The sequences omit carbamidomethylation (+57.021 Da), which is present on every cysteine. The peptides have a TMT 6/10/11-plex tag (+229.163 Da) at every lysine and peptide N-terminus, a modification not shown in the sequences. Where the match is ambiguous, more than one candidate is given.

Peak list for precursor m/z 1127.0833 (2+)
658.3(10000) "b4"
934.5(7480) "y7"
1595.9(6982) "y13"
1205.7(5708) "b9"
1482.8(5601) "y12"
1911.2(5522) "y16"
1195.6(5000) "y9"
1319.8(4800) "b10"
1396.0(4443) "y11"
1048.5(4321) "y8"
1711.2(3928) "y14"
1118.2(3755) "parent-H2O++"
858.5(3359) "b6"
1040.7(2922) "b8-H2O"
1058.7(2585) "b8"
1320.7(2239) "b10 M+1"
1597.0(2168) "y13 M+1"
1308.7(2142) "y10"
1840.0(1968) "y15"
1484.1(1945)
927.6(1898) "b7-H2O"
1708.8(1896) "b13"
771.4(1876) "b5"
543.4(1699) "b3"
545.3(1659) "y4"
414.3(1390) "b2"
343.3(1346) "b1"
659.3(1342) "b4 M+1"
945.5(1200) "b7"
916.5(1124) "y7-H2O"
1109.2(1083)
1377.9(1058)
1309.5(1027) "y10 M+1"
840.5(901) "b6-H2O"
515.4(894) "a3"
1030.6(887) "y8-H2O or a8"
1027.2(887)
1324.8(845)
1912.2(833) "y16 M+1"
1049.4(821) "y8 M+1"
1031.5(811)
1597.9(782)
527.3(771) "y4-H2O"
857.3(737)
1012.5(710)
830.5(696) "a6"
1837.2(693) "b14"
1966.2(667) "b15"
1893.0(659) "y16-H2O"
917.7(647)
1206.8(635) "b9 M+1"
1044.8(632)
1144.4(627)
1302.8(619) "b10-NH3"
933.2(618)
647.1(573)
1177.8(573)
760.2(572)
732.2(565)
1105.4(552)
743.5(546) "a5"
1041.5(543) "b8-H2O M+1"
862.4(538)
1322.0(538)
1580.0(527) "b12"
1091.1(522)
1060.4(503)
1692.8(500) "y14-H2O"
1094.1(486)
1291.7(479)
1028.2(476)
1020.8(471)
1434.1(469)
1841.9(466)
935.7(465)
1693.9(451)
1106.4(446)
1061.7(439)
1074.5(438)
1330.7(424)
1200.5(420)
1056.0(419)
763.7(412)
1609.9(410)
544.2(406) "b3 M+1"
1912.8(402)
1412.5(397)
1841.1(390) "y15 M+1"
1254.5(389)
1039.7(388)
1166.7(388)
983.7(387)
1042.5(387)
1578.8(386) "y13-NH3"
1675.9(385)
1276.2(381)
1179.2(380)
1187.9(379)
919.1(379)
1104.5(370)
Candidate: IAEDLSSLFNPYEQELR (confidence 99%)
Elemental formula: C98[13C]4H158N23[15N]O33; Calculated monoisotopic mass: 2252.1528 Da; Explained intensity: 80%; Backbone bonds with an ion: 14 of 16; Protein: histidine kinase (PAPYR_5602, A0ABQ8UMS0); Position in protein: 148-164; Species: Paratrimastix pyriformis

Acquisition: The sample comes from Paratrimastix pyriformis. Sample conditions: material: cells; tmt channels: differential centrifugation subcellular fractions (LOPIT). Cleavage enzyme: trypsin. The instrument was Orbitrap Fusion, and the fragmentation method was CID. Fragments were measured at unit resolution, so match them within 0.5 m/z.